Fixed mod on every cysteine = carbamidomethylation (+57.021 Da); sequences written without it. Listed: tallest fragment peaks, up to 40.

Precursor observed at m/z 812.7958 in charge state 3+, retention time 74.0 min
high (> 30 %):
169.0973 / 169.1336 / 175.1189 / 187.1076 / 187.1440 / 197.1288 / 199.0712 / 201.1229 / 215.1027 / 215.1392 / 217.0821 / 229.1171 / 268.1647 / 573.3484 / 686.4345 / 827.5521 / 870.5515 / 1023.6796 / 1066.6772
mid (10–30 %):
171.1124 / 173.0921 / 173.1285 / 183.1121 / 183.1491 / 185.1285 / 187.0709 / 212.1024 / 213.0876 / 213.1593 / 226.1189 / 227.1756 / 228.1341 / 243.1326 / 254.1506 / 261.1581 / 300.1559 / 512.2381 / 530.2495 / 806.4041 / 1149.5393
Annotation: y(1) 175.1189 | a(2) 201.1229 | b(2) 229.1171 | internal-APV 268.1647 | b(3) 300.1559 | b(5)-H2O 512.2381 | b(5) 530.2495 | y(4) 573.3484 | y(5) 686.4345 | y(7) 870.5515 | y(9) 1066.6772
Candidates, best first:
1) IDAETLVVSEELAPVAILNK[Carbamyl]IR, low
Neutral mass: 2435.366 Da

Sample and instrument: Peptides were generated by digestion with trypsin. Fragmentation | HCD.